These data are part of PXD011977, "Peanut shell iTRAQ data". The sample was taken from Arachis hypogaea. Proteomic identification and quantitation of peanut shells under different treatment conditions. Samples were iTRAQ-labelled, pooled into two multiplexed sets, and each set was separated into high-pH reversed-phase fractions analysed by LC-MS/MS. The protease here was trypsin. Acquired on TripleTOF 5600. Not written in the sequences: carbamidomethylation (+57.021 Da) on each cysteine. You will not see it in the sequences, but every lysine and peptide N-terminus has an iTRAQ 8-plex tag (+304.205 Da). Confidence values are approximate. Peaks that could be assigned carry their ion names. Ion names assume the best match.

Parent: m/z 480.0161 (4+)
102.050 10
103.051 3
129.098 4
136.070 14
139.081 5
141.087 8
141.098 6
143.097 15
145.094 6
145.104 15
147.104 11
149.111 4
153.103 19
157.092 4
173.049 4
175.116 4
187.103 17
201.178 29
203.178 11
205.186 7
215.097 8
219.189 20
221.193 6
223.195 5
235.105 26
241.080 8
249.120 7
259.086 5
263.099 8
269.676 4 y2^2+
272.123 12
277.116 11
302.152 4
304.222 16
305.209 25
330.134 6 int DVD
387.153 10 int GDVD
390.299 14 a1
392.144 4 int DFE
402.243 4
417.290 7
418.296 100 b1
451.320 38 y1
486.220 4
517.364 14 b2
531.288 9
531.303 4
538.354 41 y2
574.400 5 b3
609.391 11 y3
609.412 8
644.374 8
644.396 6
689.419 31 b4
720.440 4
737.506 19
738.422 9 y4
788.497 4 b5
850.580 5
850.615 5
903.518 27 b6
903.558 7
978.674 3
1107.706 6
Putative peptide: LVGDVDFEEASK
Confidence in the match: very high, 99%
PTMs: only the fixed ones | Chemical formula: C71[13C]14H137N19[15N]2O28 | Calculated monoisotopic mass: 1916.0352 Da | Mass error: +0.0 ppm | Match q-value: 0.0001